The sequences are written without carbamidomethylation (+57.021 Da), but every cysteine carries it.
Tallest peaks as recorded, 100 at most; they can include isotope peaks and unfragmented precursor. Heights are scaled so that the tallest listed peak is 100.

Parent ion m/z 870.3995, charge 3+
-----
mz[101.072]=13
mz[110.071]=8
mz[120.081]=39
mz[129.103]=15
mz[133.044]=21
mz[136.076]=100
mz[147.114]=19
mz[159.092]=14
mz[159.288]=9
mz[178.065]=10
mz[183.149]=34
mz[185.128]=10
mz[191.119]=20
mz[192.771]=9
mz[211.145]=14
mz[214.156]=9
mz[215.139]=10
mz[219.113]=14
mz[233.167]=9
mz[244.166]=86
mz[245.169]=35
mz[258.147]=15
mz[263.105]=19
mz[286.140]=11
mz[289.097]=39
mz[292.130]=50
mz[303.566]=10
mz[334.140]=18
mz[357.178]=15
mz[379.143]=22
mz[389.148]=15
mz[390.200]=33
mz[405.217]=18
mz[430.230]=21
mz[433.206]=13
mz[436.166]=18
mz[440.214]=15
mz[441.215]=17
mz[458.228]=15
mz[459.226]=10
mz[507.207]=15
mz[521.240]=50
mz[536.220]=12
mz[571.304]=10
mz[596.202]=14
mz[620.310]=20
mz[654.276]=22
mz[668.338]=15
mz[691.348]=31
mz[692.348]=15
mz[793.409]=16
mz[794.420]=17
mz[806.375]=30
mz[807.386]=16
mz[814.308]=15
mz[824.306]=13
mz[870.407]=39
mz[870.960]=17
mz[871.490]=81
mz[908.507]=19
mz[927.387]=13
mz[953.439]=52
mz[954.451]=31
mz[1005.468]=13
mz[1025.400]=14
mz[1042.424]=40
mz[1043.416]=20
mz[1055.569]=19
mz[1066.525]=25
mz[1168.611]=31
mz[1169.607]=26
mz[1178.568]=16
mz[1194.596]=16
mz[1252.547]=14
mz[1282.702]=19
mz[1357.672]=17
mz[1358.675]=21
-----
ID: AFCQFCLDPIYQIFDAVMNEK, 99%
Modified residues: only the fixed ones; Theoretical neutral mass: 2608.1800 Da; Matched intensity: 61%
What each peak is: immonium Q 101.072, immonium F 120.081, y1-H2O 129.103, immonium C(cam) 133.044, immonium Y 136.076, y1 147.114, int PI-CO 183.149, a2 191.119, int PI 211.145, b2 219.113, y2-H2O 258.147, int FD 263.105, int DAV 286.140, int CQ 289.097, int YQ 292.130, int FDA 334.140, b3 379.143, int CLD 389.148, y3 390.200, int IYQ 405.217, int FCQ 436.166, b4 507.207, y4 521.240, int FCLD 536.220, int CQFC 596.202, y5 620.310, b5 654.276, y6 691.348, y6+i 692.348, y7 806.375, b6 814.308, prec³⁺ 870.407, b7 927.387, y8 953.439, y8+i 954.451, b8-NH3 1025.400, b8 1042.424, y9 1066.525, y10 1194.596, b10 1252.547, y11 1357.672, y11+i 1358.675

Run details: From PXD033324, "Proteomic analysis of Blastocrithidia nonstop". Experimental condition: organism: Blastocrithidia nonstop; strain: p57; material: cells; extract: tryptic peptides (FASP). Proteins were subjected to digestion with trypsin. The measurements used LTQ Orbitrap Elite as the mass spectrometer and HCD for fragmentation.